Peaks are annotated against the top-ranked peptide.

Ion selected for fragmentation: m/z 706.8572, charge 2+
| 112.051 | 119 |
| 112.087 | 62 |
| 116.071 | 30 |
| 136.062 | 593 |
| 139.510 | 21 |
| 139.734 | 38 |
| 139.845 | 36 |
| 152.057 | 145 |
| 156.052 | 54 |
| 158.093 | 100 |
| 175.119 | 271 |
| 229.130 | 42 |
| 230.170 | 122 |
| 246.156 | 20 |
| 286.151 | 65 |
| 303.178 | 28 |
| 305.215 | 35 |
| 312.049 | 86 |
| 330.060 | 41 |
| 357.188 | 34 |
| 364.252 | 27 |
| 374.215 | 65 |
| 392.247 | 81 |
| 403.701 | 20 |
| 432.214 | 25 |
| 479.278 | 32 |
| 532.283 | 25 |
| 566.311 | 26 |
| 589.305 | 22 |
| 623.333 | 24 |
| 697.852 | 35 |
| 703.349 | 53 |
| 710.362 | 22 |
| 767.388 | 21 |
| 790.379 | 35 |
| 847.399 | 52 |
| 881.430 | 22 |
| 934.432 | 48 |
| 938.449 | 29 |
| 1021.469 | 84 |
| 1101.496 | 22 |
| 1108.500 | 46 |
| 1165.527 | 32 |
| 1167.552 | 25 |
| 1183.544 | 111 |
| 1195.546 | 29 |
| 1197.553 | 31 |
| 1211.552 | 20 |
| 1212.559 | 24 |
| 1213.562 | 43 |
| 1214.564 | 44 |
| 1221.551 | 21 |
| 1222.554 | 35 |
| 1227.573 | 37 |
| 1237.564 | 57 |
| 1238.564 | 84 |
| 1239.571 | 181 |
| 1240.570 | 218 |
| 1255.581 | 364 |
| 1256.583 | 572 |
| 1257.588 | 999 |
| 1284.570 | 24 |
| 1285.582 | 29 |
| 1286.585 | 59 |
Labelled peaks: 175.119 y1 +R; 246.156 y2 +A; 303.178 y3 +G; 374.215 y4 +A; 532.283 y6 +GT; 589.305 y7 +G; 703.349 y9 +GG; 790.379 y10 +S; 847.399 y11 +G; 934.432 y12 +S; 1021.469 y13 +S; 392.247 b1 +(+304.21)-S; 479.278 b2 +S; 566.311 b3 +S; 623.333 b4 +G; 710.362 b5 +S; 767.388 b6 +G; 881.430 b8 +GG; 938.449 b9 +G; 1167.552 b12 +TAG; 158.093 y1-NH3; 229.130 y2-NH3; 286.151 y3-NH3; 357.188 y4-NH3; 364.252 a1; 697.852 p-H2O++; 112.087 Imm-R-NH3; 305.215 tag ion
Sequences that fit:
1. (+304.21)-SSSGSGGGGTAGAR (firm, 99%)
Formula: C48[13C]7H94N18[15N]2O23; Explained intensity: 24%; Backbone bonds with an ion: 13 of 13; Protein's organism: Homo sapiens; Measured neutral mass: 1411.700 Da

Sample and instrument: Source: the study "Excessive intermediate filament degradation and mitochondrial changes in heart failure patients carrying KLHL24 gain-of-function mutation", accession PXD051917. The sample derives from Homo sapiens. Peptides were produced with trypsin as the protease. The spectra come from Orbitrap Exploris 480, and fragmentation was by HCD.